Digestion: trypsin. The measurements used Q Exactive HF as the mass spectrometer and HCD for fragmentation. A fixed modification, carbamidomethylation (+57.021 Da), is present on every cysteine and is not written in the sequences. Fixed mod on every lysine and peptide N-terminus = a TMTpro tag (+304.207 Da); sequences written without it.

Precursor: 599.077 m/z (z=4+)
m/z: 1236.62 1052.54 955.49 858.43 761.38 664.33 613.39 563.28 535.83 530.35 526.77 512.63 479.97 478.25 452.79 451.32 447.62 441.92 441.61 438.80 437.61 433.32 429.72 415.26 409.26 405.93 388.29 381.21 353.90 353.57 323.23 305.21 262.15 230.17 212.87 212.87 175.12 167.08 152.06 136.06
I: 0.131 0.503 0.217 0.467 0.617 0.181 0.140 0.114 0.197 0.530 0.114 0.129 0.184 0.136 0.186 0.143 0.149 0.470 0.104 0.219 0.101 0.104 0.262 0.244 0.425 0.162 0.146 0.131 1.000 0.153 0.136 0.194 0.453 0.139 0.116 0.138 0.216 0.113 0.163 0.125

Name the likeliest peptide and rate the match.
RKPS[Phospho]PSPPPPTATESR
Estimated confidence: 0.99

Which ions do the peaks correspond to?
761.38 → y7
530.35 → b4-H3PO4^2+
1052.54 → y10
858.43 → y8
262.15 → y2
429.72 → y8^2+
438.80 → b2-NH3^2+
955.49 → y9
175.12 → y1
305.21 → intact tag
664.33 → y6
478.25 → y9^2+
1236.62 → y12
512.63 → b8^3+
563.28 → y5
526.77 → y10^2+

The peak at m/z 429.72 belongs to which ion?
mz=429.72; ion=y8^2+; description=the last 8 residues (PPTATESR), charge 2+

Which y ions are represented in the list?
y1, y2, y5, y6, y7, y8, y9, y10 and y12.

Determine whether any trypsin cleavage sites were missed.
Missed cleavages: 1; C-terminal to R1.

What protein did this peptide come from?
SWI/SNF complex subunit SMARCC1 (Smarcc1, P97496), residues 324 to 339.